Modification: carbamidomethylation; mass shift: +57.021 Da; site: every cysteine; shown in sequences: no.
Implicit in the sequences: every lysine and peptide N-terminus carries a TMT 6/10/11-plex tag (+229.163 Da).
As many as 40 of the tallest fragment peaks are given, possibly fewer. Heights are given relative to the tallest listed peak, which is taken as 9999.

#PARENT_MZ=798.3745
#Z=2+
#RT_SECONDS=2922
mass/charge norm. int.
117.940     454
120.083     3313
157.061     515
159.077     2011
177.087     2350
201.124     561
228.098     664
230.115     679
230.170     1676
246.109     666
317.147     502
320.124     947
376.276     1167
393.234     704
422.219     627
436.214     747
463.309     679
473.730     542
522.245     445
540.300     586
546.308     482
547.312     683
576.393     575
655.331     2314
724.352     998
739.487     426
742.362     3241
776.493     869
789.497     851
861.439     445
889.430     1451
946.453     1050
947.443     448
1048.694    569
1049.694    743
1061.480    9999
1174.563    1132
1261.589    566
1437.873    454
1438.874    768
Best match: YFDSFGDLSSASA
Confidence: very strong
Molecular formula: C69[13C]4H103N14[15N]O25
Monoisotopic mass: 1594.7354 Da
Precursor error: -0.6 ppm
Bond coverage: 10 of 12
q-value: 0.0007
Precursor neutral mass: 1594.734 Da
Cleavage: one end was not made by the enzyme
Fragment annotation:
Imm-F 120.083
y2-H2O 159.077
y2 177.087
internal-LS 201.124
internal-SSA-H2O 228.098
y3-H2O 230.115
tag ion 230.170
internal-SSA 246.109
y4-H2O 317.147
internal-FGD 320.124
b1 393.234
b2 540.300
b3 655.331
b4-H2O 724.352
b4 742.362
a5 861.439
b5 889.430
b6 946.453
b7 1061.480
b8 1174.563
b9 1261.589

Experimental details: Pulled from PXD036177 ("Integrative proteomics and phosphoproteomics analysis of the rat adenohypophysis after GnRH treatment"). Biological source: Rattus norvegicus. The protease used was trypsin. Run on Q Exactive HF, fragmented with HCD.